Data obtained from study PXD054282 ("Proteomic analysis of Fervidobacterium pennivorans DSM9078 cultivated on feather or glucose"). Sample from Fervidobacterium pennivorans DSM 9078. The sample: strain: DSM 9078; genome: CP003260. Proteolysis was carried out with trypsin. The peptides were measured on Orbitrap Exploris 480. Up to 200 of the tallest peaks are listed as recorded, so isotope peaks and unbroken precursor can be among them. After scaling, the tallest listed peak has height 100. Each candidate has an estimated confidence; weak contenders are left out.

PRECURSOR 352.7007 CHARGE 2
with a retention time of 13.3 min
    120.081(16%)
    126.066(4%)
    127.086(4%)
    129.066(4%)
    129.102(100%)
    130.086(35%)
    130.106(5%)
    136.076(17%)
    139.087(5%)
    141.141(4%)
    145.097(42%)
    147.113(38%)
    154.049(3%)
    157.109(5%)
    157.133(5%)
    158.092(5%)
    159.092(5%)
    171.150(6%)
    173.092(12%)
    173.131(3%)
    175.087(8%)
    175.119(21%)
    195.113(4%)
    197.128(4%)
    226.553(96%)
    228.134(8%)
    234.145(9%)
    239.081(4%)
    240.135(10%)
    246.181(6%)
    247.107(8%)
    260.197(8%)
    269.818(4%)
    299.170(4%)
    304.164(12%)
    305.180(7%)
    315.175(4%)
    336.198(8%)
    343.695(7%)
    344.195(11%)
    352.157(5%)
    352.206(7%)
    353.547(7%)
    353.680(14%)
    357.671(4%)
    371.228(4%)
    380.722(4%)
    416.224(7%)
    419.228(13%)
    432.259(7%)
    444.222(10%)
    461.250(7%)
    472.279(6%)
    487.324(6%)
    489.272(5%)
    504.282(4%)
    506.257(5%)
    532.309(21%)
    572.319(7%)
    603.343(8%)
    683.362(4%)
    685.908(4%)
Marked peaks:
* 147.113 = y1 +K
* 234.145 = y2 +S
* 305.180 = y3 +A
* 419.228 = y4 +N
* 532.309 = y5 +L
* 603.343 = y6 +A
* 173.092 = b2 +TA
* 129.102 = y1-18
* 130.086 = y1-17
* 145.097 = a2
* 343.695 = precursor-18(2+)
* 299.170 = ALN internal
* 130.106 = y1-18 iso1
Putative IDs:
1. TALNASK - near certain, 99%
Chemical formula: C29H53N9O11 | Calculated mass: 703.3865 Da | Precursor error: +0.6 ppm | Source protein: Diguanylate cyclase (GGDEF) domain-containing protein (Ferpe_0472, H9UAR8) | Location: 533-539 | Species: Fervidobacterium pennivorans | Residues whose order the peaks leave open: none